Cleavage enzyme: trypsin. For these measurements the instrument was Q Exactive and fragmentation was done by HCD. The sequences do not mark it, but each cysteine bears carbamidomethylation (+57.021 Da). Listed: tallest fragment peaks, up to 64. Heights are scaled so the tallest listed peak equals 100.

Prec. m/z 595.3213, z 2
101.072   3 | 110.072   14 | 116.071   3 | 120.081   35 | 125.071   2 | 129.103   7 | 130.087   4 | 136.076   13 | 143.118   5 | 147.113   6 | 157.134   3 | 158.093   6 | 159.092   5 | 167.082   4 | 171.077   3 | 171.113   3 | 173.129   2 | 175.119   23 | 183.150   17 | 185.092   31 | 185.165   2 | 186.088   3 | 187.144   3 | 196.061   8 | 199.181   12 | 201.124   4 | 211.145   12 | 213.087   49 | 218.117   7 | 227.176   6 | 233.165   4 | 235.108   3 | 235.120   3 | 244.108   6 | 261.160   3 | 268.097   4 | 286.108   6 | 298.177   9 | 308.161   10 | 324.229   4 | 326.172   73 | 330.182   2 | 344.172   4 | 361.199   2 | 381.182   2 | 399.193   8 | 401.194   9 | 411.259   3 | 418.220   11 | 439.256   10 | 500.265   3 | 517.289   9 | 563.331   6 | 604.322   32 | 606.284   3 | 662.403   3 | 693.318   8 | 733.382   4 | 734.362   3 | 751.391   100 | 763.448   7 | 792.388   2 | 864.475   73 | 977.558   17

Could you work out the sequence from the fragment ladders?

The neutral mass is 1188.628 Da for the 2+ precursor at m/z 595.3213.

The y ladder begins at 19.018 (water plus a proton) and is read from the C-terminus:
y1 175.119: +156.101 = R
y2 361.199: +186.080 = W
y3 418.220: +57.021 = G
y4 517.289: +99.069 = V
y5 604.322: +87.033 = S
y6 751.391: +147.069 = F
y7 864.475: +113.084 = L/I
y8 977.558: +113.083 = L/I
Difference between MH+ and the last y ion: 212.08 = maybe D + P; order not shown

With a proton (1.007) as the starting point, the b ladder from the N-terminus reads:
b2 213.087: +212.080 = maybe D + P; order not shown
b3 326.172: +113.085 = L/I
b4 439.256: +113.084 = L/I

Putting the steps together: {212.080}LLFSVGWR. This is not a full sequence. Each L may be isoleucine.

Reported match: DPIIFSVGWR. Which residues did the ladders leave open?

DP accounts for the 212.080 gap (calc. 212.080).
Total: 1188.629 Da calculated, 1188.628 Da from the precursor.

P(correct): 0.99
Identified fragments: imm. F 120.081, y1-NH3 158.093, imm. W 159.092, y1 175.119, int(PI-CO) 183.150, a2 185.092, int(II-CO) 199.181, int(PI) 211.145, b2 213.087, int(II) 227.176, int(IF-CO) 233.165, int(FS) 235.108, int(GW) 244.108, int(IF) 261.160, a3 298.177, b3-H2O 308.161, int(PII) 324.229, b3 326.172, y2-NH3 344.172, y2 361.199, y3-NH3 401.194, a4 411.259, y3 418.220, b4 439.256, y4-NH3 500.265, y4 517.289, y5 604.322, y6-H2O 733.382, y6-NH3 734.362, y6 751.391, y7 864.475, y8 977.558